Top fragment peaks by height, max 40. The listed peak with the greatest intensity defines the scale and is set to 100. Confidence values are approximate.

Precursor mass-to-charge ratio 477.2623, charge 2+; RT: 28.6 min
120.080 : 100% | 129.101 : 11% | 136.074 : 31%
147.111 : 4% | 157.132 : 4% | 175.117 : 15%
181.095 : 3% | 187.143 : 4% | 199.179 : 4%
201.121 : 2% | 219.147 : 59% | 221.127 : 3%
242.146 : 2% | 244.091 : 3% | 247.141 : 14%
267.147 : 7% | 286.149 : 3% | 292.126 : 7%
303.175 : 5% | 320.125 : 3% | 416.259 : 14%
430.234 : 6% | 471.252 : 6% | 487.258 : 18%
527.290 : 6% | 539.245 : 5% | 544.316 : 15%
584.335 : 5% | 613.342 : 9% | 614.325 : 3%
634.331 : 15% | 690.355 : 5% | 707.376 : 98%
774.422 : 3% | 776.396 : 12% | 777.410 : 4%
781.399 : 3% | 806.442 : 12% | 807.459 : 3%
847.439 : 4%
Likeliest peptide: FVYQLQR (confidence 0.99)
Mods: none; Error: -3.1 ppm; Share of listed intensity explained: 73%; Precursor neutral mass: 952.510 Da; Residues whose order the peaks leave open: none
Annotation:
y1+: 175.117
y2+: 303.175
y3+: 416.259
y4+: 544.316
y5+: 707.376
y6+: 806.442
b2+: 247.141
y2-NH3+: 286.149
y4-NH3+: 527.290
y5-NH3+: 690.355
a2+: 219.147
int. QL: 242.146
int. YQ: 292.126
Imm-F: 120.080
Imm-Y: 136.074

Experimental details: Digested with trypsin. The instrument was Orbitrap Exploris 480, and the fragmentation method was HCD.